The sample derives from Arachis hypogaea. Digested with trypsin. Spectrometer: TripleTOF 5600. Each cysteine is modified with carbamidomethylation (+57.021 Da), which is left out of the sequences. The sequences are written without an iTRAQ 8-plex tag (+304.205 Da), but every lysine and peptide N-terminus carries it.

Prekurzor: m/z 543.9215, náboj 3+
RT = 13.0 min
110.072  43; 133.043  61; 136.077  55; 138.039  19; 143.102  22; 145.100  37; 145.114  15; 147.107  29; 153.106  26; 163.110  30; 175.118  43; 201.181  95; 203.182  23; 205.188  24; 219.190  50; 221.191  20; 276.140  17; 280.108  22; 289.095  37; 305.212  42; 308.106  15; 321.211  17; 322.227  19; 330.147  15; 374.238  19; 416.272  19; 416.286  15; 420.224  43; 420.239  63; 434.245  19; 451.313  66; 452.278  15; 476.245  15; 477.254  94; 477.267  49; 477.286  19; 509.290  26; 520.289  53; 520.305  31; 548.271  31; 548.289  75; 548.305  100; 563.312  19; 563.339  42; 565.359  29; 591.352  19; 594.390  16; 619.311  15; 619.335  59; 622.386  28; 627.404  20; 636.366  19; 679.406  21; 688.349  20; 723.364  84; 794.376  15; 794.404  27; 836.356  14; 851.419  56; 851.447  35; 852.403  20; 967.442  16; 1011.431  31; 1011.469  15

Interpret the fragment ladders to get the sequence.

The precursor ion (m/z 543.9215, charge 3+) has a neutral mass of 1628.743 Da.

Take water plus a proton (19.018) as the start and read the y series from the C-terminus:
y1 175.118: +156.100 = R
y3 416.272: +241.154 = a gap that could be L/I + Q
y4 563.339: +147.067 = F
y5 723.364: +160.025 = C(+57.02)
y6 794.404: +71.040 = A
y7 851.419: +57.015 = G
y8 1011.469: +160.050 = C(+57.02)
Difference between MH+ and the last y ion: 618.28 = a gap of unknown composition

b-ion series, N-terminus onward, starting at 1.007 (a proton):
b1 420.239: +419.232 = D with the terminal +304.21
b2 477.267: +57.028 = G
b3 548.305: +71.038 = A
b4 619.335: +71.030 = A

What the steps support is DGAACGACF<241.154>R; they leave the rest open.

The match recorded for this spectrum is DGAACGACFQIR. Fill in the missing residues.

- QI: calculated 241.143, observed 241.154
Calculated mass 1628.771 Da; observed 1628.743 Da.

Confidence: 99%
Identified fragments:
175.118 → y1
416.272 → y3
563.339 → y4
723.364 → y5
794.404 → y6
851.419 → y7
1011.469 → y8
420.239 → b1
477.267 → b2
548.305 → b3
619.335 → b4
836.356 → b6
520.305 → a3
591.352 → a4
289.095 → internal ACG
133.043 → imm. C(cam)
305.212 → tag ion